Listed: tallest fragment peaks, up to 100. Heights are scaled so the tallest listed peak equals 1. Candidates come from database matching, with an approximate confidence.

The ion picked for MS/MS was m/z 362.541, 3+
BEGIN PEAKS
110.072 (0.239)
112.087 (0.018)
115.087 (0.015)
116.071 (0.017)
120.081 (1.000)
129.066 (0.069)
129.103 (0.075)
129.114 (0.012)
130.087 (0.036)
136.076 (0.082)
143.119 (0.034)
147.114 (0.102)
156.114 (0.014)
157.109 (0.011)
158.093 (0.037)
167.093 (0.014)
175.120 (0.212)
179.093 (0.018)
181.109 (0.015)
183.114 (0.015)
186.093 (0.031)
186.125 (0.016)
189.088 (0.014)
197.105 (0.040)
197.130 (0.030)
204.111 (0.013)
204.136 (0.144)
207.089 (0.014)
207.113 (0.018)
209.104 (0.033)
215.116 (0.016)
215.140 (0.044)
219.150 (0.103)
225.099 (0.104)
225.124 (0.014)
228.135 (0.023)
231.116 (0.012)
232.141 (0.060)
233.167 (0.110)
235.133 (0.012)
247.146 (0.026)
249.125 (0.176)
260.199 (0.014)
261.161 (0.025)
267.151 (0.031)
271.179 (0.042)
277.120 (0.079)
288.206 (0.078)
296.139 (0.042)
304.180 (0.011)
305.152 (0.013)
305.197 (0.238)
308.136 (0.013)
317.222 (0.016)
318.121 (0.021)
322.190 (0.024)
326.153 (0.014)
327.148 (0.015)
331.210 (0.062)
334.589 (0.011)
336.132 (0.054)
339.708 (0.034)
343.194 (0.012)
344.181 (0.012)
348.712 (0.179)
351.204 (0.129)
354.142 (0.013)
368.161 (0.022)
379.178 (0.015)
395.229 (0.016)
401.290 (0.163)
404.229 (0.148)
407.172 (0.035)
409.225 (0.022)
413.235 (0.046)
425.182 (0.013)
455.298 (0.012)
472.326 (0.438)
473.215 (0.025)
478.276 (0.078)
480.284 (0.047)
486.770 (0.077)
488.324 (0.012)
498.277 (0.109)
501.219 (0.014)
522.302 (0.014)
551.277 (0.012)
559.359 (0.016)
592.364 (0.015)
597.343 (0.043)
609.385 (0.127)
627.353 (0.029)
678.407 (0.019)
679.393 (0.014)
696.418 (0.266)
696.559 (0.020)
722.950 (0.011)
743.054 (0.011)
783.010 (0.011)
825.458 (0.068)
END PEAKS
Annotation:
y1 175.120
y2 288.206
y3 401.290
y4 472.326
y5 609.385
y5 2+ 305.197
y6 696.418
y6 2+ 348.712
y7 825.458
y7 2+ 413.235
y8 2+ 486.770
b2 261.161
y1-H2O 157.109
y1-NH3 158.093
y2-NH3 271.179
y4-NH3 455.298
y5-NH3 592.364
y6-H2O 678.407
y6-NH3 679.393
y6-H2O 2+ 339.708
y7-H2O 2+ 404.229
a2 233.167
int HA-CO 181.109
int SH-CO 197.105
int SH-H2O 207.089
int HA 209.104
int SH 225.099
int FE-CO 249.125
int FE 277.120
int SHA 296.139
int HAI 322.190
int ESH-H2O 336.132
int ESH 354.142
int ESHA 425.182
imm H 110.072
imm R-NH3 112.087
imm F 120.081
imm R 129.114
Ranked matches:
1) LFESHAILR, probability 0.99
Calculated monoisotopic mass: 1084.6029 Da; Explained intensity: 68%; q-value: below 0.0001; Residues the ladder does not order: none

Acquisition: The digesting enzyme was trypsin. The data were collected using HCD fragmentation.